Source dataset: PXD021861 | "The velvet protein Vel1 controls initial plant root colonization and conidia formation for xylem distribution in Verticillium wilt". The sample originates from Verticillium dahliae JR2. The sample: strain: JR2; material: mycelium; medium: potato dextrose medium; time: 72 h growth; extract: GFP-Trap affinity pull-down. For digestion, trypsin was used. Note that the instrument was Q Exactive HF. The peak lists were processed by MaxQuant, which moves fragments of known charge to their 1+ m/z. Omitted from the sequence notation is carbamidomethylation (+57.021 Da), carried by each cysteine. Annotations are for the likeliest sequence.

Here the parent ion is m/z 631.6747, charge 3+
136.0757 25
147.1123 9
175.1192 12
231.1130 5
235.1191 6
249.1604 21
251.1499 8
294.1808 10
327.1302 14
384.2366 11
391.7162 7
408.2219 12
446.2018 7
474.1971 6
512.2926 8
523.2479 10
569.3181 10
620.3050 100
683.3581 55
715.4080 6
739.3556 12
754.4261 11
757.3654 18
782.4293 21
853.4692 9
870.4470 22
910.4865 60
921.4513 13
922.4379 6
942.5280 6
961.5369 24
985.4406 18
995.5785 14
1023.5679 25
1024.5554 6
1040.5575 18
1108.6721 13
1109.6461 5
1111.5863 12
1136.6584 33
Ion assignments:
* 620.3050 = y5+
* 910.4865 = b9+
* 683.3581 = b6+
* 1136.6584 = b11+
* 1023.5679 = b10+
* 870.4470 = y7+
* 782.4293 = b7+
* 757.3654 = y6+
* 1040.5575 = y9+
* 995.5785 = a10+
* 327.1302 = int(PDN)
* 739.3556 = y6-H2O+
* 1111.5863 = y10+
* 408.2219 = y3+
* 384.2366 = b3+
* 294.1808 = y2+
* 569.3181 = b5+
* 523.2479 = y4+
* 853.4692 = b8+
* 147.1123 = y1+
* 251.1499 = int(LH)
* 512.2926 = b4+
* 391.7162 = b7++
* 474.1971 = int(PDNF)
* 235.1191 = int(HP)
Best candidate: RVQQGNVAGILHPDNFK 99%
Share of listed intensity explained: 74%
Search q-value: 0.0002
Observed mass: 1892.002 Da
Stretches of unproven order: R1-Q3